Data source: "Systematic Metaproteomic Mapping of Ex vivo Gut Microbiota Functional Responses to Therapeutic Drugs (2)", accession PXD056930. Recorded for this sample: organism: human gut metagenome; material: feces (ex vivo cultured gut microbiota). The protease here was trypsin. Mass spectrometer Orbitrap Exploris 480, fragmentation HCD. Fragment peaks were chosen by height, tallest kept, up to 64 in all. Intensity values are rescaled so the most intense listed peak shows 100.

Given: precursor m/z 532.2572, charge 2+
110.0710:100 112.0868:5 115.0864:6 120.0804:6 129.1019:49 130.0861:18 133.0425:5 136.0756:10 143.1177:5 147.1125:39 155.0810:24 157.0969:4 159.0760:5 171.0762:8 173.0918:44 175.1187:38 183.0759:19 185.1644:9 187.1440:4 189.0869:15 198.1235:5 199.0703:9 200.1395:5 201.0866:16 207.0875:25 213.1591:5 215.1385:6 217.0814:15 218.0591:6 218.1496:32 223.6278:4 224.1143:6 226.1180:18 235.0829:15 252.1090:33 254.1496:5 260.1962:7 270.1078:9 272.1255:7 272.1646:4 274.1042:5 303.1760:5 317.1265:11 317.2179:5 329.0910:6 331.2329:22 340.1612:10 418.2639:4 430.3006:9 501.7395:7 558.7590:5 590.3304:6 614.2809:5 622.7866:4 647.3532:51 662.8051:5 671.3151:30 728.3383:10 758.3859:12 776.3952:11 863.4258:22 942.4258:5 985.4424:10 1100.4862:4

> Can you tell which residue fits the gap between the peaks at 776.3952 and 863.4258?
The observed gap, 87.0306, agrees with the residue mass of serine (S), 87.0320.

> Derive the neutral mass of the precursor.
A neutral mass of 1062.500 Da follows from (m/z − 1.00728) × 2.

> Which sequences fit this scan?
* EASEGC[Carbamidomethyl]VLAK [0.99]

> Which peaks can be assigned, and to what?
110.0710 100 unassigned
112.0868 5 unassigned
115.0864 6 unassigned
120.0804 6 unassigned
129.1019 49 y1-H2O
130.0861 18 y1-NH3
133.0425 5 C(cam) immonium
136.0756 10 unassigned
143.1177 5 unassigned
147.1125 39 y1
155.0810 24 unassigned
157.0969 4 unassigned
159.0760 5 unassigned
171.0762 8 unassigned
173.0918 44 a2
175.1187 38 unassigned
183.0759 19 b2-H2O
185.1644 9 unassigned
187.1440 4 unassigned
189.0869 15 unassigned
198.1235 5 unassigned
199.0703 9 unassigned
200.1395 5 y2-H2O
201.0866 16 b2
207.0875 25 unassigned
213.1591 5 unassigned
215.1385 6 unassigned
217.0814 15 unassigned
218.0591 6 unassigned
218.1496 32 y2
223.6278 4 unassigned
224.1143 6 unassigned
226.1180 18 unassigned
235.0829 15 unassigned
252.1090 33 unassigned
254.1496 5 unassigned
260.1962 7 unassigned
270.1078 9 b3-H2O
272.1255 7 unassigned
272.1646 4 unassigned
274.1042 5 int. SEG
303.1760 5 unassigned
317.1265 11 int. GC[Carbamidomethyl]V
317.2179 5 unassigned
329.0910 6 unassigned
331.2329 22 y3
340.1612 10 unassigned
418.2639 4 unassigned
430.3006 9 y4
501.7395 7 unassigned
558.7590 5 unassigned
590.3304 6 y5
614.2809 5 unassigned
622.7866 4 unassigned
647.3532 51 y6
662.8051 5 unassigned
671.3151 30 unassigned
728.3383 10 unassigned
758.3859 12 y7-H2O
776.3952 11 y7
863.4258 22 y8
942.4258 5 unassigned
985.4424 10 unassigned
1100.4862 4 unassigned